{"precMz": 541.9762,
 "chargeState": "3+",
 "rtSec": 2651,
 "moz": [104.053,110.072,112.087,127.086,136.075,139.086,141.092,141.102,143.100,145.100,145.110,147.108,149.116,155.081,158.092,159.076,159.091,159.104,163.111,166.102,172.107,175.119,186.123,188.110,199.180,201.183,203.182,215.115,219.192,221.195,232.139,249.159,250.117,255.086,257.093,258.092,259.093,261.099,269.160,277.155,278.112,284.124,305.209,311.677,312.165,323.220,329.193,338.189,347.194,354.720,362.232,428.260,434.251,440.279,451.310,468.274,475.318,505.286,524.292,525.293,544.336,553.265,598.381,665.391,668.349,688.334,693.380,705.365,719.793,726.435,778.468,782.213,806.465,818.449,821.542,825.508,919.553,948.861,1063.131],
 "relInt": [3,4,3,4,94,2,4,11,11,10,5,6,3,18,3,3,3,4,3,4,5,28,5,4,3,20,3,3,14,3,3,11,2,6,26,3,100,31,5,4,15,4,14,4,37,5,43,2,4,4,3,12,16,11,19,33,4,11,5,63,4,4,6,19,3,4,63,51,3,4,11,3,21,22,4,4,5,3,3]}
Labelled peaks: 175.12 = y1 +R; 232.14 = y2 +G; 329.19 = y3 +P; 428.26 = y4 +V; 705.37 = y6 +YN; 818.45 = y7 +I; 468.27 = b1 +[iTRAQ8plex]-Y; 525.29 = b2 +G; 693.38 = b4 +PA; 806.47 = b5 +I; 919.55 = b6 +I; 158.09 = y1-NH3; 215.12 = y2-NH3; 312.17 = y3-NH3; 688.33 = y6-NH3; 440.28 = a1; 665.39 = a4; 778.47 = a5; 127.09 = internal-GP-CO; 155.08 = internal-GP; 249.16 = internal-IY-CO; 250.12 = internal-YN-CO; 277.16 = internal-IY; 278.11 = internal-YN; 112.09 = R-NH3 immonium; 136.08 = Y immonium; 305.21 = intact tag
Assignment: [iTRAQ8plex]-YGPAIIYNVPGR, probability 99%
PTMs: an iTRAQ 8-plex tag on the N-terminus
Chemical formula: C69[13C]7H118N19[15N]O19
Matched intensity: 58%
Bond coverage: 9 of 11
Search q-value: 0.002

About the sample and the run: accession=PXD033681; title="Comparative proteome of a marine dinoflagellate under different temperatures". Organism: Prorocentrum donghaiense. Sample conditions: material: cells; medium: K medium in filtered seawater (30 psu); itraq mix: 19, 22, 25 and 28 °C, two biological replicates each. Proteins were subjected to digestion with trypsin. How were the spectra acquired? On Q Exactive, using HCD.